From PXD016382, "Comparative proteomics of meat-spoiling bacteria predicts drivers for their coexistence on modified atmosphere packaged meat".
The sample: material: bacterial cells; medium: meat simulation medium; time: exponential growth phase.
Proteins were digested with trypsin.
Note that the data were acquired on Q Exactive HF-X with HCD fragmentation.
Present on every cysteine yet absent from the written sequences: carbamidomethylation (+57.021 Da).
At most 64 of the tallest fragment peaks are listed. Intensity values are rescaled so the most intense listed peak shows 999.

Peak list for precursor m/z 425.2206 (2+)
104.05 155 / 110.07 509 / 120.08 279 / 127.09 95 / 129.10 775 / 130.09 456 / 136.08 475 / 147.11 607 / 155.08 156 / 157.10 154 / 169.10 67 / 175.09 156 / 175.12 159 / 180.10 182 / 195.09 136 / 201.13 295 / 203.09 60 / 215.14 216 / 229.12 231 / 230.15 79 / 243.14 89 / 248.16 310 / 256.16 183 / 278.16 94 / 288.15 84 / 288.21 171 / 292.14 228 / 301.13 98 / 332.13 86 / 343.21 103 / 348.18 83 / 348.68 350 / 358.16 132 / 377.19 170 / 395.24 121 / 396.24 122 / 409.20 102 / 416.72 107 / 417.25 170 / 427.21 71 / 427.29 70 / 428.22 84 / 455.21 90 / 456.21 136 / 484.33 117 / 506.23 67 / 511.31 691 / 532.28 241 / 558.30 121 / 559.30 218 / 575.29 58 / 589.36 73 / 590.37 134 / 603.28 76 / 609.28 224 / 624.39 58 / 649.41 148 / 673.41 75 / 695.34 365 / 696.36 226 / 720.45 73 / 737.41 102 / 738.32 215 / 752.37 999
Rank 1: PGHYFTK
Match probability: 0.99
Alternatives: none
Molecular formula: C41H56N10O10 | Precursor mass error: +10.1 ppm | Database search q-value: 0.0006 | Neutral mass: 848.427 Da
Matched peaks:
y6 752.37
y1-H2O 129.10
y1 147.11
imm H 110.07
imm Y 136.08
y1-NH3 130.09
y5 695.34
y2 248.16
imm F 120.08
b3 292.14
b2 155.08
GHY internal 358.16
y3 395.24
y4 558.30
a2 127.09
b4 455.21
y5^2 348.18
y2-H2O 230.15
a4 427.21